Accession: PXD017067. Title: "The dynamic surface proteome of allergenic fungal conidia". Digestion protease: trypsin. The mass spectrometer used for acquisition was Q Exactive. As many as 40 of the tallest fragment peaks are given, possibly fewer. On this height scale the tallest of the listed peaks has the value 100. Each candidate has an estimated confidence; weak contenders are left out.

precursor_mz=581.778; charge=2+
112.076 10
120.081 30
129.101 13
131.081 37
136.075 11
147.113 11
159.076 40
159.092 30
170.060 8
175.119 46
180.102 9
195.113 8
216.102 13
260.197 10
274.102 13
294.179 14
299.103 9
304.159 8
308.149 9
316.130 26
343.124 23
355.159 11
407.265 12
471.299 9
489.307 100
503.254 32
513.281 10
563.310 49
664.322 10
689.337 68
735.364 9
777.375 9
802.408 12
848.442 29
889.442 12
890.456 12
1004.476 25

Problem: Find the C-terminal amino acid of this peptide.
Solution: Arginine, symbol R.

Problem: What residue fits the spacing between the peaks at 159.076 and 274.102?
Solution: Here the gap is 115.026, a match for aspartate (D) with its residue mass of 115.027.

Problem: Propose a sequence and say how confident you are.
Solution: SADSIWVNDR
Confidence: 99%
Lower-ranked matches: none close

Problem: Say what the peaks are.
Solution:
131.081,a2
159.076,b2
159.092,imm. W
175.119,y1
274.102,b3
343.124,b4-H2O
503.254,y4
513.281,int IWVN
689.337,y5
802.408,y6
889.442,y7
1004.476,y8